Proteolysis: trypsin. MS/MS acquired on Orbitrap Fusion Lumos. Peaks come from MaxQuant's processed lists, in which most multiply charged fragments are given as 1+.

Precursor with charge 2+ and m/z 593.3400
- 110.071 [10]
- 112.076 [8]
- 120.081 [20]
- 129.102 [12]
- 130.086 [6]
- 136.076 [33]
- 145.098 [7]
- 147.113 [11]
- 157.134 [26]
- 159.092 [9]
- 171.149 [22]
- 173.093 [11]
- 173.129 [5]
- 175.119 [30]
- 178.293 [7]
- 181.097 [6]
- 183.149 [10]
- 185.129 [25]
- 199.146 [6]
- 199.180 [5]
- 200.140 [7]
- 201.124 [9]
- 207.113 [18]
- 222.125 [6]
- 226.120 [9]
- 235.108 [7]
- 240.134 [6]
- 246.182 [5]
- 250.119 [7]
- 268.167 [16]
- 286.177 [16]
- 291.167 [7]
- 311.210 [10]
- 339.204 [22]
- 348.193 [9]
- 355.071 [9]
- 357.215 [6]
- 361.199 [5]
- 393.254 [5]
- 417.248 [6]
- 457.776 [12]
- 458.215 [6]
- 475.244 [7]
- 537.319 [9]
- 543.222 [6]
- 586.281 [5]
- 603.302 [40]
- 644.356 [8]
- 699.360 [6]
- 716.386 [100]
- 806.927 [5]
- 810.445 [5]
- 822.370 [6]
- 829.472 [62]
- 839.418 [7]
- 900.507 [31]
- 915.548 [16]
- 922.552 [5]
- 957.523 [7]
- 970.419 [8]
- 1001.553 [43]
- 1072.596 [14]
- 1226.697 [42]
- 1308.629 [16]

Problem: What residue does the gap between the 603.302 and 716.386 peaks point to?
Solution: The match is leucine or isoleucine (L/I): gap 113.084, residue mass 113.084.

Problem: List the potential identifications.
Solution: LATAILQNWR
Assignment confidence: 0.99

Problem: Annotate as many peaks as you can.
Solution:
145.10: internal AT-CO
157.13: a2
159.09: immonium W
173.09: internal AT
175.12: y1
185.13: b2
268.17: b3-H2O
286.18: b3
339.20: b4-H2O
357.22: b4
361.20: y2
458.22: y3-NH3
475.24: y3
586.28: y4-NH3
603.30: y4
699.36: y5-NH3
716.39: y5
829.47: y6
900.51: y7
1001.55: y8
1072.60: y9